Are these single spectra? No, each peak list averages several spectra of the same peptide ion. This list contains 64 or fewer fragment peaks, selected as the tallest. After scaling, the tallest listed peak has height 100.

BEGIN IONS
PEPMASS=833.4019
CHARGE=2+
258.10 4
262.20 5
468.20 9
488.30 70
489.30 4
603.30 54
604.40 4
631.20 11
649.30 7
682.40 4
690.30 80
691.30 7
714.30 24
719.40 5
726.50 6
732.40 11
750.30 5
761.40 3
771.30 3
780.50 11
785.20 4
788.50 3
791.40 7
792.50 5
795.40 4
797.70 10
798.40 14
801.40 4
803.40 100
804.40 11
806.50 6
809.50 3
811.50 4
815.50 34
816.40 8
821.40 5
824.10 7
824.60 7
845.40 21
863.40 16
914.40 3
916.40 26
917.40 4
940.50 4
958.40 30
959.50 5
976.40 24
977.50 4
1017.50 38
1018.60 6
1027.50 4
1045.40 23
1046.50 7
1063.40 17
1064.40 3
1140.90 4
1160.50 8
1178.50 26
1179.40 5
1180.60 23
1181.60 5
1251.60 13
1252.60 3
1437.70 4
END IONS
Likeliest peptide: EVGEAYTILSDPESR (secure)
Modifications: none
Chemical formula: C71H112N18O28
Explained intensity: 77%
Bonds covered: 10 of 14
Order not shown by the fragments: E1-V2, G3-E4, P12-E13, S14-R15
Assignments:
262.20 y2
488.30 y4
603.30 y5
690.30 y6
803.40 y7
916.40 y8
1017.50 y9
1180.60 y10
1251.60 y11
1437.70 y13
719.40 y13²⁺
649.30 b6
750.30 b7
863.40 b8
976.40 b9
1063.40 b10
1178.50 b11
468.20 b5-H2O
631.20 b6-H2O
732.40 b7-H2O
845.40 b8-H2O
958.40 b9-H2O
1045.40 b10-H2O
1160.50 b11-H2O
258.10 a3
489.30 y4 iso1
604.40 y5 iso1
691.30 y6 iso1
804.40 y7 iso1
917.40 y8 iso1
977.50 b9 iso1
1018.60 y9 iso1
1064.40 b10 iso1
1179.40 b11 iso1
1181.60 y10 iso1
1252.60 y11 iso1

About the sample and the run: The material is from Schizosaccharomyces pombe. The fragmentation method was CID. Fragments were measured at unit resolution, so match them within 0.5 m/z.